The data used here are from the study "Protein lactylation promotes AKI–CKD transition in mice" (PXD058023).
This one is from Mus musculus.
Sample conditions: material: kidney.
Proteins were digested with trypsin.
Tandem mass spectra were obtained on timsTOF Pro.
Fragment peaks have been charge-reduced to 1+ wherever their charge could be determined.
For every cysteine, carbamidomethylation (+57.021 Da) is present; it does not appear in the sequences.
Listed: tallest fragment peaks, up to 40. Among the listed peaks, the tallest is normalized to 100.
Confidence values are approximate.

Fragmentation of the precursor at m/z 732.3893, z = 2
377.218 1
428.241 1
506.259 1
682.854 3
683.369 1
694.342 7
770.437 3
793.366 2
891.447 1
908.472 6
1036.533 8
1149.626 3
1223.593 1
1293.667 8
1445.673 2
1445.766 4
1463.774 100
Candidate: VAGSLQK(hib)STEVMK
P(correct): 0.90
Modified residues: hydroxyisobutyrylation on K7; Elemental formula: C62H110N16O22S; Error: -4.2 ppm; Backbone bonds with an ion: 7 of 12; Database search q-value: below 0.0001; Taxon: Mus musculus; Precursor neutral mass: 1462.764 Da; Residues whose order the peaks leave open: G3-L5, S8-T9, V11-K13
Peaks accounted for: y3+ = 377.218, y4+ = 506.259, y12++ = 682.854, y6+ = 694.342, b7+ = 770.437, y7-NH3+ = 891.447, y7+ = 908.472, y8+ = 1036.533, y11+ = 1293.667, prec+ = 1463.774